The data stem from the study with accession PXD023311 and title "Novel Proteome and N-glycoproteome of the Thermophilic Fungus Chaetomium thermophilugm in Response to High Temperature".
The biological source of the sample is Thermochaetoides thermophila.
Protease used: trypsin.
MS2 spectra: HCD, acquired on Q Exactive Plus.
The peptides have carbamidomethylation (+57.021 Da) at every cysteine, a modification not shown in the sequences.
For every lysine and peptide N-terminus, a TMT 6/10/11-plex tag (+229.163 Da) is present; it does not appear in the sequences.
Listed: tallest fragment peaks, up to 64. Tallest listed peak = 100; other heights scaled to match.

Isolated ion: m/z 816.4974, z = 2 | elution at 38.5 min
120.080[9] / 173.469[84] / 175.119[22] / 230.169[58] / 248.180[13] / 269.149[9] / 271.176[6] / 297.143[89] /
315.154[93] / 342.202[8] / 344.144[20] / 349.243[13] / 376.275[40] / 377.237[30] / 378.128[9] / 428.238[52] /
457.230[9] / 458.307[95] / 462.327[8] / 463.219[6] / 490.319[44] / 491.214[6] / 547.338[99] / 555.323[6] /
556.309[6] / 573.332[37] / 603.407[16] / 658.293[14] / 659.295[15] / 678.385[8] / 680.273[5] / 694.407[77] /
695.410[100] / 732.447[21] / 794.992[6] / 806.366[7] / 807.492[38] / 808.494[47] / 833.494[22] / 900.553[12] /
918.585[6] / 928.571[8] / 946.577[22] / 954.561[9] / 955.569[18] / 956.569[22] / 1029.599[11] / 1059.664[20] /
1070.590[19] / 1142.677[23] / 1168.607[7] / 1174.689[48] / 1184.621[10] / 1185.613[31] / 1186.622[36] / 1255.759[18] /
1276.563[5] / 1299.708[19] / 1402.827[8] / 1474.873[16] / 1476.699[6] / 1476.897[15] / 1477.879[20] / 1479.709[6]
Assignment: FIIETLIN[Deamidated]GLLR
Posterior probability: 99%
Competing matches: none
From protein: glutamine--fructose-6-phosphate transaminase (isomerizing) (CTHT_0003740, G0RZP9) | Protein positions: 67-78 | Taxon: Chaetomium thermophilum | Precursor neutral mass: 1630.980 Da
Fragment ions:
120.080[9] (imm. F) / 173.469[84] (?) / 175.119[22] (y1) / 230.169[58] (cleaved tag) / 248.180[13] (?) / 269.149[9] (?) / 271.176[6] (y2-17) / 297.143[89] (?) /
315.154[93] (?) / 342.202[8] (internal-LIN[Deamidated]) / 344.144[20] (?) / 349.243[13] (a1) / 376.275[40] (?) / 377.237[30] (b1) / 378.128[9] (?) / 428.238[52] (?) /
457.230[9] (?) / 458.307[95] (y4) / 462.327[8] (a2) / 463.219[6] (?) / 490.319[44] (b2) / 491.214[6] (?) / 547.338[99] (?) / 555.323[6] (?) /
556.309[6] (y5-17) / 573.332[37] (y5) / 603.407[16] (b3) / 658.293[14] (?) / 659.295[15] (?) / 678.385[8] (?) / 680.273[5] (?) / 694.407[77] (?) /
695.410[100] (?) / 732.447[21] (b4) / 794.992[6] (?) / 806.366[7] (?) / 807.492[38] (prec-18^2) / 808.494[47] (?) / 833.494[22] (b5) / 900.553[12] (y8) /
918.585[6] (a6) / 928.571[8] (b6-18) / 946.577[22] (b6) / 954.561[9] (?) / 955.569[18] (?) / 956.569[22] (?) / 1029.599[11] (y9) / 1059.664[20] (b7) /
1070.590[19] (?) / 1142.677[23] (y10) / 1168.607[7] (?) / 1174.689[48] (b8) / 1184.621[10] (?) / 1185.613[31] (?) / 1186.622[36] (?) / 1255.759[18] (y11) /
1276.563[5] (?) / 1299.708[19] (?) / 1402.827[8] (?) / 1474.873[16] (?) / 1476.699[6] (?) / 1476.897[15] (?) / 1477.879[20] (?) / 1479.709[6] (?)